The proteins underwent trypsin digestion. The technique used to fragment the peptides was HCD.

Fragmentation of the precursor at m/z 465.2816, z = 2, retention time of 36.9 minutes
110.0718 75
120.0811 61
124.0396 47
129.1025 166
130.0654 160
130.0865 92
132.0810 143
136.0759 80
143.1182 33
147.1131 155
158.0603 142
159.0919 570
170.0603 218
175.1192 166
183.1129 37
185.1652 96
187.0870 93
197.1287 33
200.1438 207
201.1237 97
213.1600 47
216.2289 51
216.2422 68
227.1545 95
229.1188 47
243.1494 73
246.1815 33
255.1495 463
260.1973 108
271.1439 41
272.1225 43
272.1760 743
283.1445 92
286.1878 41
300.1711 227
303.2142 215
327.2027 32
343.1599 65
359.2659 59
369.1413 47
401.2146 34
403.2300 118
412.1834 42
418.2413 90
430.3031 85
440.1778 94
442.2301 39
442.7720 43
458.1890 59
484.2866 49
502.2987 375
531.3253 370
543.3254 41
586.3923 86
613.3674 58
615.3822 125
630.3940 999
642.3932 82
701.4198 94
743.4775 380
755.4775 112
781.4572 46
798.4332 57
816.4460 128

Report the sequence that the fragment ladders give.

The uncharged mass of the precursor at m/z 465.2816 (2+) is 928.549 Da.

y ladder, starting at 19.018 for water plus a proton, read from the C-terminus:
y1 147.1131: +128.0953 = K
y2 303.2142: +156.1011 = R
y3 418.2413: +115.0271 = D
y4 531.3253: +113.0840 = L/I
y5 630.3940: +99.0687 = V
y6 743.4775: +113.0835 = L/I
End of the y ladder to MH+: 186.08 = W

Match: WLVIDRK, calculated mass 928.549 Da. Caveat: nothing in these steps tells L from I.

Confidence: 99%
Ion assignments:
y(1)-H2O 129.1025
y(1)-NH3 130.0865
y(1) 147.1131
immonium W 159.0919
LV-CO internal 185.1652
ID-CO internal 201.1237
LV internal 213.1600
ID internal 229.1188
a(2) 272.1760
y(2)-NH3 286.1878
b(2) 300.1711
y(2) 303.2142
y(3)-NH3 401.2146
y(3) 418.2413
VIDR internal 484.2866
y(4) 531.3253
y(5)-NH3 613.3674
y(5) 630.3940
y(6) 743.4775